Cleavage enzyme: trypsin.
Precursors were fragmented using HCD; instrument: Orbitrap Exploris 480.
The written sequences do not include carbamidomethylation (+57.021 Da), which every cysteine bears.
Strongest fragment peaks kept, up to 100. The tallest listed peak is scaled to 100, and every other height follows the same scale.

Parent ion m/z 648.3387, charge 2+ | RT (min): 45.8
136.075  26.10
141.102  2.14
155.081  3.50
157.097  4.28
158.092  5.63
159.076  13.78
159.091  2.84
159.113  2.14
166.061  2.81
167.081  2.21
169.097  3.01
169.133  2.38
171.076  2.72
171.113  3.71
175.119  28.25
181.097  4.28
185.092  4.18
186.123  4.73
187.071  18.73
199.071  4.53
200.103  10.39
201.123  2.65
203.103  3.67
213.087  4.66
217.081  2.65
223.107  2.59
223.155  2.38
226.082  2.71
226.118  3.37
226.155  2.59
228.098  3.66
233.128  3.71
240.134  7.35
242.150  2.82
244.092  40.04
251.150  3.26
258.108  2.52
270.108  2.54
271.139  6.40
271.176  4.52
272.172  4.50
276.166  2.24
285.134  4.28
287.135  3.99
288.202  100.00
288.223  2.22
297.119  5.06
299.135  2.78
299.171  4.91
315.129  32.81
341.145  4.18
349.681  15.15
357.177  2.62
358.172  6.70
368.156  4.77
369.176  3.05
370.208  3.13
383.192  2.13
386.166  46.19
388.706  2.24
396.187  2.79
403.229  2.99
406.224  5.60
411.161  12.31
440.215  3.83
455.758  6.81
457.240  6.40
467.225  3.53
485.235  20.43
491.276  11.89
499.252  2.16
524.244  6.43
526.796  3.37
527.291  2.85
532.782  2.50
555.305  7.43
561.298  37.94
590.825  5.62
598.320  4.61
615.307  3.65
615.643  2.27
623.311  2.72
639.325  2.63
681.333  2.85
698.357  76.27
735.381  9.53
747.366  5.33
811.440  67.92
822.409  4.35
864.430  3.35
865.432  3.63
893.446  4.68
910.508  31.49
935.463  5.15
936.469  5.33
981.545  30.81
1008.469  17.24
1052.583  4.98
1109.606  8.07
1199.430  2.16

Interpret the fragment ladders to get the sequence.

Neutral precursor mass: 1294.663 Da, from m/z 648.3387 at charge 2+.

y series read C-terminus first; origin at water plus a proton (19.018):
y1 175.119: +156.101 = R
y2 288.202: +113.083 = L/I
y3 403.229: +115.027 = D
y5 561.298: +158.069 = tentatively A + S, or G + T, order unknown
y6 698.357: +137.059 = H
y7 811.440: +113.083 = L/I
y8 910.508: +99.068 = V
y9 981.545: +71.037 = A
y10 1052.583: +71.038 = A
y11 1109.606: +57.023 = G
From the last y ion to the whole peptide (MH+): 186.06 = tentatively W, or A + D, or E + G, order unknown

b series, N-terminal end first, starting from the mass of a proton (1.007):
b? 187.071: +186.064 = tentatively W, or A + D, or E + G, order unknown
b? 244.092: +57.021 = G
b? 315.129: +71.037 = A
b? 386.166: +71.037 = A
b? 485.235: +99.069 = V
b? 598.320: +113.085 = L/I
b? 735.381: +137.061 = H
b? 893.446: +158.065 = tentatively A + S, or G + T, order unknown
b? 1008.469: +115.023 = D
Difference between MH+ less water and the last b ion: 269.19 = tentatively L/I + R, order unknown

The steps fix (186.064 Da)GAAVLH(158.065 Da)DLR, where a mass stands for residues that they leave open. Leu and Ile weigh the same, so both are written L.

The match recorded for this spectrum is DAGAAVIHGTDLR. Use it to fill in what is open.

186.064 = DA (calculated 186.064)
158.065 = GT (calculated 158.069)
Calculated mass 1294.663 Da; observed 1294.663 Da.

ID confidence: 0.99
Explained peaks: 158.092 = y1-NH3 | 159.076 = a2 | 171.113 = internal AV | 175.119 = y1 | 187.071 = b2 | 199.071 = internal TD-H2O | 200.103 = internal AGA | 217.081 = internal TD | 223.155 = internal IH-CO | 226.082 = b3-H2O | 242.150 = internal AAV | 244.092 = b3 | 251.150 = internal IH | 271.139 = internal AGAA | 271.176 = y2-NH3 | 287.135 = a4 | 288.202 = y2 | 297.119 = b4-H2O | 299.171 = internal GAAV | 315.129 = b4 | 349.681 = y6²⁺ | 358.172 = a5 | 368.156 = b5-H2O | 386.166 = b5 | 403.229 = y3 | 406.224 = y7²⁺ | 411.161 = internal HGTD | 455.758 = y8²⁺ | 457.240 = a6 | 467.225 = b6-H2O | 485.235 = b6 | 491.276 = y9²⁺ | 526.796 = y10²⁺ | 555.305 = y11²⁺ | 561.298 = y5 | 590.825 = y12²⁺ | 598.320 = b7 | 681.333 = y6-NH3 | 698.357 = y6 | 735.381 = b8 | 811.440 = y7 | 893.446 = b10 | 910.508 = y8 | 981.545 = y9 | 1008.469 = b11 | 1052.583 = y10 | 1109.606 = y11